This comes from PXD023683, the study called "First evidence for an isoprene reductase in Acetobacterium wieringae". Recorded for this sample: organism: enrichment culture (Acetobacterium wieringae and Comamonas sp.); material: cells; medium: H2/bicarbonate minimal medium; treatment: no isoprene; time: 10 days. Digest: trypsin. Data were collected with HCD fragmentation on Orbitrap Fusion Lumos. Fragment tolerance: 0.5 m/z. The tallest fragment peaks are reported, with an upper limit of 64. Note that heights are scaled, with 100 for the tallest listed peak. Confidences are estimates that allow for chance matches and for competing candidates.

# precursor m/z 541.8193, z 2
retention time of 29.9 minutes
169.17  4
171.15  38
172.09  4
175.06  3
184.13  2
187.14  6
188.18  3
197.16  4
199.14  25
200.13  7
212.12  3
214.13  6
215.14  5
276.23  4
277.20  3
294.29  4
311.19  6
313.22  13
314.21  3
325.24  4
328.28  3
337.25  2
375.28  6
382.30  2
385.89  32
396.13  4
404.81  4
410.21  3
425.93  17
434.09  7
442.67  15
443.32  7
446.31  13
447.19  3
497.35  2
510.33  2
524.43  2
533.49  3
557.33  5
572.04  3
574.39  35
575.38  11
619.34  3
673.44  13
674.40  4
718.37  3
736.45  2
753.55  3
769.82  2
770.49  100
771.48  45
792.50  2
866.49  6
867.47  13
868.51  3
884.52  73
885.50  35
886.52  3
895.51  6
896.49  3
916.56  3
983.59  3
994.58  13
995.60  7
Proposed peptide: VVNPVQAVTR
Estimated probability: 99%
Modified residues: none
Elemental formula: C47H83N15O14
Share of listed intensity explained: 76%
Backbone bonds with an ion: 9 of 9
Order not shown by the fragments: none
Fragment annotation:
a2: 171.15
y1: 175.06
b2: 199.14
y2: 276.23
b3: 313.22
y6^2: 337.25
y3: 375.28
a4: 382.30
y7^2: 385.89
b4: 410.21
y8^2: 442.67
y4: 446.31
y4+i: 447.19
y5-NH3: 557.33
y5: 574.39
y5+i: 575.38
b6-H2O: 619.34
y6: 673.44
y6+i: 674.40
y7-NH3: 753.55
y7: 770.49
y7+i: 771.48
y8-H2O: 866.49
y8-NH3: 867.47
y8-NH3+i: 868.51
y8: 884.52
y8+i: 885.50
y9: 983.59